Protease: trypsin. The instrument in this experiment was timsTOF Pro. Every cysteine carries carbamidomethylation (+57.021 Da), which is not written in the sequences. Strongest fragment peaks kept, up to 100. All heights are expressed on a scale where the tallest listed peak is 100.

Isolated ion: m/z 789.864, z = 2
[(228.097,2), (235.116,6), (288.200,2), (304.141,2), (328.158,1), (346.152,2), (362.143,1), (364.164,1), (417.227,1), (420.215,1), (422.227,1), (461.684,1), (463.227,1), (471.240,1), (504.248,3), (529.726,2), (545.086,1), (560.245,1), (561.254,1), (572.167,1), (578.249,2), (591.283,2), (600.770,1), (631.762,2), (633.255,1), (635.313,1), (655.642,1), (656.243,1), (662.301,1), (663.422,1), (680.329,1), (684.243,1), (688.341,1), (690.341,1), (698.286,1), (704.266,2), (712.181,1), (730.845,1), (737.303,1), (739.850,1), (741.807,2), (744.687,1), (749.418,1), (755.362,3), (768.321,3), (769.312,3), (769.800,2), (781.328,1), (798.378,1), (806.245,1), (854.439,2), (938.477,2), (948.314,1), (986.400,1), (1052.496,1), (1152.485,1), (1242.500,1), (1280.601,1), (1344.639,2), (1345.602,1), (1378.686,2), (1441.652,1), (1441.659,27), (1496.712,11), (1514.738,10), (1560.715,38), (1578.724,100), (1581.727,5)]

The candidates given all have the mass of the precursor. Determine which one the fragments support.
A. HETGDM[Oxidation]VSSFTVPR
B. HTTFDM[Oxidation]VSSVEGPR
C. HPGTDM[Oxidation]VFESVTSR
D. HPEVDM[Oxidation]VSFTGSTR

D
Number of matched b and y ions: 1 for A, 2 for B, 2 for C and 9 for D.

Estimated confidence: very strong
Peaks accounted for: 235.116 [b2], 346.152 [b3-H2O], 364.164 [b3], 420.215 [y4], 463.227 [b4], 504.248 [y5-NH3], 529.726 [b9 2+], 560.245 [b5-H2O], 578.249 [b5], 755.362 [y7], 854.439 [y8], 1052.496 [y10-CH4SO], 1280.601 [y12-CH4SO], 1441.659 [y13]